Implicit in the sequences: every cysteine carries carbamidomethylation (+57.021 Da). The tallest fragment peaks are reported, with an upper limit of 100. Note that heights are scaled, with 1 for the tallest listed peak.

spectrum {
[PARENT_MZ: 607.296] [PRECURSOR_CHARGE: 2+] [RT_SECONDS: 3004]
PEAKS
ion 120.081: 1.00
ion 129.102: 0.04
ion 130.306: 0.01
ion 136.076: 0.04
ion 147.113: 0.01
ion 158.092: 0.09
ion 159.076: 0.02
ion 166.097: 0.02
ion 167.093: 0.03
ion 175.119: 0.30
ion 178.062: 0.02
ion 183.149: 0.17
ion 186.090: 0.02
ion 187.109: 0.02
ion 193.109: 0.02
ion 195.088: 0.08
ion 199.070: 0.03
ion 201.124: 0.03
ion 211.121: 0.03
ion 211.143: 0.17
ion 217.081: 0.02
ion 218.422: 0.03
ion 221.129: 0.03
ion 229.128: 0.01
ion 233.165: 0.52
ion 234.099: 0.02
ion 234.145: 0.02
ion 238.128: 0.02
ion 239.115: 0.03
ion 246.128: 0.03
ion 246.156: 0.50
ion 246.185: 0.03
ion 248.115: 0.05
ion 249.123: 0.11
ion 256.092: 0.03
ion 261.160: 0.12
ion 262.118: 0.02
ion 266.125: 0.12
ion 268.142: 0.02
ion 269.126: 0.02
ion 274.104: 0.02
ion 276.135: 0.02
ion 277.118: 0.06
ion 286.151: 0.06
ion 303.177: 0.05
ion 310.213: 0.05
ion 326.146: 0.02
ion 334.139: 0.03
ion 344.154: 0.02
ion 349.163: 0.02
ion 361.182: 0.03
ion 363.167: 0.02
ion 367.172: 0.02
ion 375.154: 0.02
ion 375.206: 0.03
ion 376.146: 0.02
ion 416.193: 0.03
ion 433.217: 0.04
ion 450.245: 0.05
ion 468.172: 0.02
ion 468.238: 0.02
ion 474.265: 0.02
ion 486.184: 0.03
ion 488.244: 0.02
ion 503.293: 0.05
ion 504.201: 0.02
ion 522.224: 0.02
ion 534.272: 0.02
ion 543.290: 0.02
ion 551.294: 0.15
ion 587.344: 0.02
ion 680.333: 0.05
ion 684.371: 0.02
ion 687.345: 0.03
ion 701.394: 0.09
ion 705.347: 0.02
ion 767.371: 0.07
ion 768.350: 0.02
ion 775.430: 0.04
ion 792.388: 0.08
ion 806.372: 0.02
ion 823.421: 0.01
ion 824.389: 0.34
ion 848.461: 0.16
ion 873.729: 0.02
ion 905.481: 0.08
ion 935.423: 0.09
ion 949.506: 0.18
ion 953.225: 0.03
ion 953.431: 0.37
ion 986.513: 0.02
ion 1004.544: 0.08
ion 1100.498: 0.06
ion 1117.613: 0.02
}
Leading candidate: LFEGSETFQR [almost certain]
Elemental formula: C54H80N14O18 | Monoisotopic mass: 1212.5775 Da | Matched intensity: 55% | Bond coverage: 9 of 9 | Protein: ADP-L-glycero-D-manno-heptose-6-epimerase (hldD, B4F132) | Location: 200-209 | Precursor neutral mass: 1212.577 Da | Stretches of unproven order: none
Peak annotations: 120.08 imm(F), 158.09 y1-NH3, 175.12 y1, 199.07 int. SE-H2O, 217.08 int. SE, 221.13 int. TF-CO, 233.17 a2, 249.12 int. TF, 256.09 int. EGS-H2O, 261.16 b2, 274.10 int. EGS, 276.14 int. FQ, 277.12 int. FE, 286.15 y2-NH3, 303.18 y2, 334.14 int. FEG, 433.22 y3-NH3, 450.25 y3, 551.29 y4, 680.33 y5, 767.37 y6, 806.37 y7-H2O, 824.39 y7, 935.42 y8-H2O, 953.43 y8, 1100.50 y9
Apparently also in the isolation window: AGHTFNLLDAR (2+, m/z 607.82): 246.16 y2, 266.13 b3, 361.18 y3, 367.17 b4, 474.27 y4, 701.39 y6, 848.46 y7, 949.51 y8

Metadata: Species listed for the study: Candida albicans and Proteus mirabilis HI4320. Sample details: strain: HI4320; medium: KBM cell culture medium; treatment: none (unconditioned medium); time: 5 h. The digest was prepared with trypsin. Mass spectrometer: Q Exactive HF.